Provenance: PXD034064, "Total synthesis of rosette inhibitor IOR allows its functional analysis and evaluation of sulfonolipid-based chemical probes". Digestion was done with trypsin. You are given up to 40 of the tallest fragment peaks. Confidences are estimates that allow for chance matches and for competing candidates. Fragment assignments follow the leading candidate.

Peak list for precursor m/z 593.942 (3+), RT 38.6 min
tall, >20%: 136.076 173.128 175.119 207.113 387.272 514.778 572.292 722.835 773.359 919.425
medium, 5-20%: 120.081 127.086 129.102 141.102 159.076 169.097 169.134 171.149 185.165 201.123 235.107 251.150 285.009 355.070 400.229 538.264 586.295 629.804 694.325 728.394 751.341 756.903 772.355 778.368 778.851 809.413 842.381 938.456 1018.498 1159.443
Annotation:
mz,ion
175.119,y(1)
387.272,y(3)
728.394,y(6)
514.778,y(9) 2+
572.292,y(10) 2+
629.804,y(11) 2+
694.325,y(12) 2+
722.835,y(13) 2+
773.359,y(14) 2+
235.107,b(2)
207.113,a(2)
159.076,int TG
136.076,imm(Y)
First choice: AYTGEDDGSRPEDIVR (confident, 99%)
Modifications: none | Intensity explained: 63% | Backbone bonds with an ion: 9 of 15 | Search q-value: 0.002 | Species: Salpingoeca rosetta | Precursor neutral mass: 1778.804 Da | Stretches of unproven order: A1-Y2, G8-R10, P11-D13, I14-V15
Probable second peptide in the scan: APVFGEGEPQR, 2+, precursor 593.80. Ions: b(2) 169.097, y(3) 400.229, y(5) 586.295, y(7) 772.355, y(8) 919.425, y(9) 1018.498